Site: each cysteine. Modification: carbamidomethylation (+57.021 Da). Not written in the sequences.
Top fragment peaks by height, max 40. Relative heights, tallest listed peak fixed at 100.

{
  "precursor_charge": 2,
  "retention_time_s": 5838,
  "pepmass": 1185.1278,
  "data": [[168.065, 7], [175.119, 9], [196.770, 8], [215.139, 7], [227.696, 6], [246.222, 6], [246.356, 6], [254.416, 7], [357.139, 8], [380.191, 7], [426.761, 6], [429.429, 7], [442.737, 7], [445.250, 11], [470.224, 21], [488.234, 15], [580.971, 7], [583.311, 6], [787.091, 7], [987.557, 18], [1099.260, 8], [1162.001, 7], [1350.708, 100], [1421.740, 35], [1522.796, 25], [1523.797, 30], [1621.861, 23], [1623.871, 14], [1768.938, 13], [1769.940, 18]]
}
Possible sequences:
* ISGETIFVTAPHEATSGIIGVNR (confidence 90%)
Cleavages seen: 9 of 22
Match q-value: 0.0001
From protein: Clathrin heavy chain (cltca, A0A8P4G7Q3)
Neutral mass: 2368.241 Da
Explained peaks: 175.119: y1 | 445.250: y4 | 987.557: y10 | 1350.708: y13 | 1421.740: y14 | 1522.796: y15 | 1621.861: y16 | 1768.938: y17 | 488.234: b5 | 470.224: b5-H2O | 583.311: b6-H2O | 215.139: int. TI | 1523.797: y15+i | 1769.940: y17+i

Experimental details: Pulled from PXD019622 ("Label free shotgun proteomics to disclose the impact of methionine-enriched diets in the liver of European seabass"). Organism(s): Dicentrarchus labrax. The sample: material: liver; time: 85 days of feeding. Peptides were generated by digestion with trypsin. Instrument of acquisition: Q Exactive.